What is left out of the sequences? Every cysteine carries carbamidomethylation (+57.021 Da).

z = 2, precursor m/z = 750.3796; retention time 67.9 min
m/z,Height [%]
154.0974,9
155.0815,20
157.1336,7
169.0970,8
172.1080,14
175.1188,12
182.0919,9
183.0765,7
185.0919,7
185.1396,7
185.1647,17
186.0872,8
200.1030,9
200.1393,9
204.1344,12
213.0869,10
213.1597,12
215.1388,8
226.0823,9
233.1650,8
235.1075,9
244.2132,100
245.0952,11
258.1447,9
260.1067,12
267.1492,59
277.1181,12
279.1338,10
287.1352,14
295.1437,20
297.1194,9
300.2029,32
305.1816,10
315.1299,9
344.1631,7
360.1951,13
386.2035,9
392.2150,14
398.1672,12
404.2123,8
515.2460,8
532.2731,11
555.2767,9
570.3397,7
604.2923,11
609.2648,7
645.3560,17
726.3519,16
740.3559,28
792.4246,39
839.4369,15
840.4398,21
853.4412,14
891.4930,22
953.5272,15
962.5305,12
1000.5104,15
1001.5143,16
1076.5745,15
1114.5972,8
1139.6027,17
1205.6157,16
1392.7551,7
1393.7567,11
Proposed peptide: FFENAVFLQEQK - 0.99
Monoisotopic mass: 1498.7456 Da | Precursor error: -0.7 ppm | Cleavages seen: 8 of 11 | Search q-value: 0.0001 | Species: Entamoeba histolytica | Order not shown by the fragments: E10-K12
Ion assignments: 267.1492 = a2 | 792.4246 = y6 | 891.4930 = y7 | 295.1437 = b2 | 645.3560 = y5 | 1205.6157 = y10 | 1076.5745 = y9 | 962.5305 = y8 | 532.2731 = y4 | 386.2035 = y3-H2O | 258.1447 = y2-NH3 | 404.2123 = y3 | 515.2460 = y4-NH3 | 609.2648 = b5
Probably co-isolated: QADFEAKPM(ox)VLFLGQYSTGK [z=3] - 200.1030 = b2 | 204.1344 = y2 | 305.1816 = y3 | 315.1299 = b3 | 392.2150 = y4 | 555.2767 = y5 | 740.3559 = y7 | 853.4412 = y8 | 1000.5104 = y9

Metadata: The sample derives from Entamoeba histolytica HM-1:IMSS. Recorded for this sample: strain: HM-1:IMSS; material: trophozoites; genotype: empty vector (pEhEx-HA mock); treatment: DSP crosslinking; medium: BIS medium; extract: anti-HA co-immunoprecipitation eluate. The protease here was trypsin. The data come from Orbitrap Fusion Lumos.